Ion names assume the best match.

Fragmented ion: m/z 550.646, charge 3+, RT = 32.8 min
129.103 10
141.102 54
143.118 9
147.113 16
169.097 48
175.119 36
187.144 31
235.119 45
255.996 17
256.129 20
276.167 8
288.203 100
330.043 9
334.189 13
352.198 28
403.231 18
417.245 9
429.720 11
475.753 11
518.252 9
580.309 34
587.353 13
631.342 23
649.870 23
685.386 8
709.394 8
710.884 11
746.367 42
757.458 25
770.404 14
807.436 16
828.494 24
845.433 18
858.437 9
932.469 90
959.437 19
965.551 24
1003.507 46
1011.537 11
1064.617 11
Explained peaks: 175.119 [y1 +R]; 288.203 [y2 +L]; 403.231 [y3 +D]; 587.353 [y5 +LA]; 757.458 [y7 +GL]; 828.494 [y8 +A]; 965.551 [y9 +H]; 1064.617 [y10 +V]; 649.870 [y12++ +PH]; 352.198 [b3 +TLH]; 475.753 [b9++]; 709.394 [y13-H2O++]; 334.189 [b3-H2O]; 187.144 [a2]; 235.119 [HP internal]
Ranked matches:
1) TLHPHVHAGLLADLR [very high, 99%]
Chemical formula: C74H120N24O19
Monoisotopic mass: 1648.9162 Da
Matched intensity: 42%
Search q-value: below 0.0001
Precursor neutral mass: 1648.916 Da

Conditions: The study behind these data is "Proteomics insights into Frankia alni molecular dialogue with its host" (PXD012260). Species of origin: Frankia alni ACN14a. Sample conditions: strain: ACN14a. Protease used: trypsin. The measurements were made on Q Exactive.